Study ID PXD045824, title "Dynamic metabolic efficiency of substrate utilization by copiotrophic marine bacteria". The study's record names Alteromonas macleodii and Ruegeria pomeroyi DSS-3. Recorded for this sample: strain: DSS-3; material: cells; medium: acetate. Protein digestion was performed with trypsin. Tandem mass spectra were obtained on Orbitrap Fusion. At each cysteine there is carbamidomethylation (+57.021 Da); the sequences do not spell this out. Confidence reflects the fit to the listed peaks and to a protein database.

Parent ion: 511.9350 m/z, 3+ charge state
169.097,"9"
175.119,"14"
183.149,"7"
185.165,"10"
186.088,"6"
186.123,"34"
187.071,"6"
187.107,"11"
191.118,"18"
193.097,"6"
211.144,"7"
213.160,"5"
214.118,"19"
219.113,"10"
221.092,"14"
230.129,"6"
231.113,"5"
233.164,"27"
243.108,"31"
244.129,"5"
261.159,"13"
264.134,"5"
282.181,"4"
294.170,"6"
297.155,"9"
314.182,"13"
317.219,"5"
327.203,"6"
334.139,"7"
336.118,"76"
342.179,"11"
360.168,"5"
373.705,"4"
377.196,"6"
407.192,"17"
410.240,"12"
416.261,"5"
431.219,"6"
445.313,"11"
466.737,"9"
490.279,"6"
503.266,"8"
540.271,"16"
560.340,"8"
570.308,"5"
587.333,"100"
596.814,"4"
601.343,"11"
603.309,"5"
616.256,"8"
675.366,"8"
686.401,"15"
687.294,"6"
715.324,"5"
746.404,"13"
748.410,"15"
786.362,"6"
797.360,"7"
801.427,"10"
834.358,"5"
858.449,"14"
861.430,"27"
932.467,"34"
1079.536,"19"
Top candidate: GANVIFADADDKAVK
Probability correct: 99%
Other candidates: none close
Modifications: none
Chemical formula: C67H108N18O23
Theoretical neutral mass: 1532.7835 Da
Share of listed intensity explained: 28%
Species: Ruegeria pomeroyi
Order not shown by the fragments: G1-N3, A13-K15
Peak labels:
- y3, 317.219
- y4, 445.313
- y5, 560.340
- y6, 675.366
- y7, 746.404
- y7^2+, 373.705
- y8, 861.430
- y8^2+, 431.219
- y9, 932.467
- y9^2+, 466.737
- y10, 1079.536
- y10^2+, 540.271
- y11^2+, 596.814
- b3, 243.108
- b4, 342.179
- a4, 314.182
- int. NVI, 327.203
- int. FAD, 334.139
Another precursor seems to contribute: YGDVPIMAR (2+, m/z 511.26): y1 175.119, b2 221.092, b3 336.118, y3 377.196, y4 490.279, y5 587.333, y6 686.401, y7 801.427, y8 858.449